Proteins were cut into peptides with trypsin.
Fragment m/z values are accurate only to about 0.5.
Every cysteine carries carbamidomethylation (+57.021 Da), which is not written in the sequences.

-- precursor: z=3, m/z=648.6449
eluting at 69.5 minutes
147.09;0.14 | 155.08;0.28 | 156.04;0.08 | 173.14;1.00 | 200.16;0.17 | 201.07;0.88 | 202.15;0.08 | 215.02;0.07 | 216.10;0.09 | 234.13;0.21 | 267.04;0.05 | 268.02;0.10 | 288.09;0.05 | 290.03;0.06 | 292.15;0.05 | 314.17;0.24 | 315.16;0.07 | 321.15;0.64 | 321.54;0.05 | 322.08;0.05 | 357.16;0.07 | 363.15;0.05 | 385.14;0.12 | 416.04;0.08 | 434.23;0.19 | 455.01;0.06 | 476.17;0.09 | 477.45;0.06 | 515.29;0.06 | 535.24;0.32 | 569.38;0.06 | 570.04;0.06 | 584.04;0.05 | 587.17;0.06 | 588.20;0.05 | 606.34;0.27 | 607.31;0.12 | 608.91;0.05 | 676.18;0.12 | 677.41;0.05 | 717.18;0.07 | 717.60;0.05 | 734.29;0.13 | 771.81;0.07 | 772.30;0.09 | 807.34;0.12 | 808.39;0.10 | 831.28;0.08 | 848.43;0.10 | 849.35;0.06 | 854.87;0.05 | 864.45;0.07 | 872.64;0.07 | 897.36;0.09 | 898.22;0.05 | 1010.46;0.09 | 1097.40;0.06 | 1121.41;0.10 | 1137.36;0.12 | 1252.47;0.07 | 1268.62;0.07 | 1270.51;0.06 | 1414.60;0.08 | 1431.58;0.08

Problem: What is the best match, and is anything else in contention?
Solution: AELAKYMCENQATISSK (almost certain)

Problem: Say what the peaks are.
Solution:
y1 +K: 147.09
y2 +S: 234.13
y3 +S: 321.15
y4 +I: 434.23
y5 +T: 535.24
y5(2+): 268.02
y6 +A: 606.34
y7 +Q: 734.29
y8 +N: 848.43
y10 +CE: 1137.36
y10(2+): 569.38
y11 +M: 1268.62
y12 +Y: 1431.58
y15(2+) +LAK: 872.64
b2 +AE: 201.07
b3 +L: 314.17
b4 +A: 385.14
b7 +KYM: 807.34
y2-18: 216.10
y12-17: 1414.60
a2: 173.14
a4: 357.16
y6 isotope: 607.31
y8 isotope: 849.35

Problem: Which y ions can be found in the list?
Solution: y1, y2, y3, y4, y5, y6, y7, y8, y10, y11, y12 and y15.

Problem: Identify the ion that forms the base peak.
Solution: The peak at m/z 173.14 belongs to a2, i.e. the first 2 residues (AE), charge 1+, minus CO.